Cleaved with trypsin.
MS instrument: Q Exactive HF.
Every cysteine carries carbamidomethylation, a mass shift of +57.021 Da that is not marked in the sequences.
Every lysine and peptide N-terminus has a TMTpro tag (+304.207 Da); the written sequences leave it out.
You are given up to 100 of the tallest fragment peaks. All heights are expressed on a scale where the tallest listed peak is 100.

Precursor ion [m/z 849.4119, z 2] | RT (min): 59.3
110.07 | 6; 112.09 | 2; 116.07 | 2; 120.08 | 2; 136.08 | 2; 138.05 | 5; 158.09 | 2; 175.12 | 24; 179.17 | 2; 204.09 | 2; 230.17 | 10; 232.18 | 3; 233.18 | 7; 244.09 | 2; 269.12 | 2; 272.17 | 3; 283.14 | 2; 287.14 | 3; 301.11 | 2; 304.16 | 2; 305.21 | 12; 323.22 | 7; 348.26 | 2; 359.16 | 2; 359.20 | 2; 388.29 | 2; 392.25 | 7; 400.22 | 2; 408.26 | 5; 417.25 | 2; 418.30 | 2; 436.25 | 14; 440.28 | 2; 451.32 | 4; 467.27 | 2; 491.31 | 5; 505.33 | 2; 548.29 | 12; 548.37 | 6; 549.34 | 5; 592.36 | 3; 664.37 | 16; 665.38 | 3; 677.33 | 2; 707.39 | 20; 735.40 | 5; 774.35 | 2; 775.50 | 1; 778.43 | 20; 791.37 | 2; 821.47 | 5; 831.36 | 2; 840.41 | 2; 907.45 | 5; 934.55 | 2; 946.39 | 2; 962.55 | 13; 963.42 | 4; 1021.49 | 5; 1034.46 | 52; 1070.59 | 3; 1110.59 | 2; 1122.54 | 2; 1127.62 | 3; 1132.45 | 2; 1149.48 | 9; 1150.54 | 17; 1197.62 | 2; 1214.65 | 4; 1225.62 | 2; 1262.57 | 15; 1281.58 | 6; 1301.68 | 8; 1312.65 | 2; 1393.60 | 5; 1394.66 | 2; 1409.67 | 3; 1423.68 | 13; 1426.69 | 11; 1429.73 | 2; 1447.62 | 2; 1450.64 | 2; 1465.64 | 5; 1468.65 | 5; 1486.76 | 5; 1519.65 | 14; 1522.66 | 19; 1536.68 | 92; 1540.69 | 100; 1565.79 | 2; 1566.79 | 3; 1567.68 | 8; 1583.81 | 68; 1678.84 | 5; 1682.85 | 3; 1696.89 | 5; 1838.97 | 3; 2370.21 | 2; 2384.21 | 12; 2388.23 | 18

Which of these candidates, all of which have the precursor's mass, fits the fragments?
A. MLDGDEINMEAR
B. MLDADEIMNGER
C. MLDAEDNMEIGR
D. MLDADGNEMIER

It is D, MLDADGNEMIER.

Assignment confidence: 0.99
Ion assignments:
112.09 R-NH3 immonium
158.09 y1-NH3
175.12 y1
244.09 int ADG
287.14 y2-NH3
301.11 int GNE
304.16 y2
305.21 cleaved tag
400.22 y3-NH3
408.26 a1
417.25 y3
436.25 b1
548.29 y4
549.34 b2
664.37 b3
677.33 y5
735.40 b4
774.35 y6-NH3
791.37 y6
831.36 y7-NH3
840.41 precursor-H2O^2
907.45 b6
946.39 y8-NH3
963.42 y8
1021.49 b7
1034.46 y9
1122.54 a8
1132.45 y10-NH3
1149.48 y10
1150.54 b8
1262.57 y11
1281.58 b9
1394.66 b10